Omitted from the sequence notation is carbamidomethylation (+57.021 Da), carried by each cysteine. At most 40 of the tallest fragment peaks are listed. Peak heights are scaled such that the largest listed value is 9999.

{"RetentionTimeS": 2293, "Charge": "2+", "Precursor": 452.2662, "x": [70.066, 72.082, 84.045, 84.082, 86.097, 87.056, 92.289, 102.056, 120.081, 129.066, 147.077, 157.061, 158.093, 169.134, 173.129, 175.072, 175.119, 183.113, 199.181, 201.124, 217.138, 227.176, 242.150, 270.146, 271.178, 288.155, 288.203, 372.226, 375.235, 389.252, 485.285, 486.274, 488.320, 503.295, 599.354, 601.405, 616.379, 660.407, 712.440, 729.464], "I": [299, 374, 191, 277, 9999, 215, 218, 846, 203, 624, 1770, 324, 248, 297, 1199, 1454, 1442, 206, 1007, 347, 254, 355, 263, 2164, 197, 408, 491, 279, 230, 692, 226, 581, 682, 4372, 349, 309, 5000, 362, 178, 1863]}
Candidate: SSLLNTLR, confident
Chemical formula: C38H70N12O13 | Mass error: -0.8 ppm | Matched intensity: 85% | Protein's organism: Gibberella zeae | Measured neutral mass: 902.518 Da | Residues the ladder does not order: none
Peak assignments:
- 86.097: imm L/I
- 616.379: y5
- 503.295: y4
- 270.146: b3-H2O
- 729.464: y6
- 147.077: a2
- 175.072: b2
- 175.119: y1
- 173.129: internal SL-CO
- 199.181: internal LL-CO
- 389.252: y3
- 288.203: y2
- 288.155: b3
- 227.176: internal LL
- 599.354: y5-NH3
- 201.124: internal SL
- 157.061: b2-H2O
- 372.226: y3-NH3
- 158.093: y1-NH3
- 485.285: y4-H2O
- 87.056: imm N
- 183.113: internal SL-H2O
- 271.178: y2-NH3
- 712.440: y6-NH3

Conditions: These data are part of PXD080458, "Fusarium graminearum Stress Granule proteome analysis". Organism of origin: Fusarium graminearum. Conditions of this sample: extract: stress granule-enriched fraction. The protease here was trypsin. The mass spectrometer was Q Exactive.